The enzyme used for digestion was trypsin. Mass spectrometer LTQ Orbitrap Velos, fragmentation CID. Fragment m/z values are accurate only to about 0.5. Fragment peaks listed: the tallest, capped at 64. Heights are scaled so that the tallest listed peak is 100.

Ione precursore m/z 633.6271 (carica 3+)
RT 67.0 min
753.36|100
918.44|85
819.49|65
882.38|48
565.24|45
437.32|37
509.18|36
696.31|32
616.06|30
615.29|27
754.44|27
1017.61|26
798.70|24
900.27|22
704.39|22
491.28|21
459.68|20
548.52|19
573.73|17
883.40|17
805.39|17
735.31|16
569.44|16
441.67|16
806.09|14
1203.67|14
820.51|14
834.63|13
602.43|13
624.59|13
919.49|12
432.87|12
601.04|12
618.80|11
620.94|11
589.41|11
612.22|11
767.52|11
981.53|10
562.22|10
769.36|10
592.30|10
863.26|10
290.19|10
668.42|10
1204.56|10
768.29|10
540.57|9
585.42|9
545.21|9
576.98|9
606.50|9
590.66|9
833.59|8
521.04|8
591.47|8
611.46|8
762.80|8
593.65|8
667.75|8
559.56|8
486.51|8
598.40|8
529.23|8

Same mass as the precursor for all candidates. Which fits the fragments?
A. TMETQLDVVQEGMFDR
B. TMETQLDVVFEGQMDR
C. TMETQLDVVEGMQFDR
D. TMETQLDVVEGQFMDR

Candidate C, TMETQLDVVEGMQFDR.

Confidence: confident, 99%
Peaks accounted for: 290.19 -> y2; 437.32 -> y3; 565.24 -> y4; 696.31 -> y5; 753.36 -> y6; 882.38 -> y7; 441.67 -> y7(2+); 981.53 -> y8; 491.28 -> y8(2+); 598.40 -> y10(2+); 769.36 -> y13(2+); 704.39 -> b6; 819.49 -> b7; 918.44 -> b8; 459.68 -> b8(2+); 1017.61 -> b9; 509.18 -> b9(2+); 573.73 -> b10(2+); 1203.67 -> b11; 602.43 -> b11(2+); 667.75 -> b12(2+); 805.39 -> b14(2+); 735.31 -> y6-H2O; 589.41 -> y10-H2O(2+); 754.44 -> y6 isotope; 820.51 -> b7 isotope; 883.40 -> y7 isotope; 919.49 -> b8 isotope; 1204.56 -> b11 isotope